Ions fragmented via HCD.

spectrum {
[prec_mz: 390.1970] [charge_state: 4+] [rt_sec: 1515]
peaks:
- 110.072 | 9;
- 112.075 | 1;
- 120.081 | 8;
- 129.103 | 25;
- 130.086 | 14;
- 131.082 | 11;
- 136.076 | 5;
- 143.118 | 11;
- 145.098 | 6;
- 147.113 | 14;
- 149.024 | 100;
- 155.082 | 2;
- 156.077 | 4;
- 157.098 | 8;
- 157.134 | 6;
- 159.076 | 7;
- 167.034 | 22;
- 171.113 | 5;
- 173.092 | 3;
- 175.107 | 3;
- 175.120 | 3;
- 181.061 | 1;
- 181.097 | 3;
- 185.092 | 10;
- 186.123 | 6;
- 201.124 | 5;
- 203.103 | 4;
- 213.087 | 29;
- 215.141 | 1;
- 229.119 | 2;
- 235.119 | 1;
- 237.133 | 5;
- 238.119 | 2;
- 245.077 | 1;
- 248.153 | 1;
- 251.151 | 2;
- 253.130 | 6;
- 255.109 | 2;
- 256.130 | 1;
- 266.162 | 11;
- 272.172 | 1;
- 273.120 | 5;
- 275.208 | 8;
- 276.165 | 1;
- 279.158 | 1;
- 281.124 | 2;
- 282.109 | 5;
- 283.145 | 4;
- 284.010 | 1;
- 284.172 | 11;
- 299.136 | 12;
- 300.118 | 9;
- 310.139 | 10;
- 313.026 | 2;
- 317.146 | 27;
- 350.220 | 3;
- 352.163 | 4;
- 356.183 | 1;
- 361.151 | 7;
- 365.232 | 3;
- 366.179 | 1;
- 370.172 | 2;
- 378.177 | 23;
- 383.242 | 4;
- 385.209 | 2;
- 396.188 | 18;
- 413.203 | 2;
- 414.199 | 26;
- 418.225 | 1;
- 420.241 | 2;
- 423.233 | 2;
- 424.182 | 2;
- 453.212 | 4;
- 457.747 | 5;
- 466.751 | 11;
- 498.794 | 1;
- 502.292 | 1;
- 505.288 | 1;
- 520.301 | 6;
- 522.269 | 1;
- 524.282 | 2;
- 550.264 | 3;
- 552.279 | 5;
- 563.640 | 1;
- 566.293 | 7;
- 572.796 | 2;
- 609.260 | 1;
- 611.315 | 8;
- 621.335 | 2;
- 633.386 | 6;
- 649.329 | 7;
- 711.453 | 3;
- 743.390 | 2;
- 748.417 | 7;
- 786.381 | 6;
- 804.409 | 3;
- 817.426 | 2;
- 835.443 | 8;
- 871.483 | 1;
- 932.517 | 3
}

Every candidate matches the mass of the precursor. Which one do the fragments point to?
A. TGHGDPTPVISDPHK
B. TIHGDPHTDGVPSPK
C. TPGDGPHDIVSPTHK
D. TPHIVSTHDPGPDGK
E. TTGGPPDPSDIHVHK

Option E.

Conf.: confident, 99%
Assignments: 147.113 [y(1)+], 284.172 [y(2)+], 383.242 [y(3)+], 520.301 [y(4)+], 633.386 [y(5)+], 748.417 [y(6)+], 835.443 [y(7)+], 418.225 [y(7)++], 466.751 [y(8)++], 572.796 [y(10)++], 203.103 [b(2)+], 317.146 [b(4)+], 414.199 [b(5)+], 129.103 [y(1)-H2O+], 130.086 [y(1)-NH3+], 266.162 [y(2)-H2O+], 365.232 [y(3)-H2O+], 502.292 [y(4)-H2O+], 817.426 [y(7)-H2O+], 457.747 [y(8)-H2O++], 185.092 [b(2)-H2O+], 299.136 [b(4)-H2O+], 396.188 [b(5)-H2O+], 175.107 [a(2)+], 282.109 [int(DPS-H2O)], 300.118 [int(DPS)], 310.139 [int(PPD)], 350.220 [int(IHV)], 366.179 [int(DIH)], 413.203 [int(PSDI)], 453.212 [int(SDIH)], 550.264 [int(PSDIH)], 649.329 [int(PSDIHV)], 110.072 [imm H]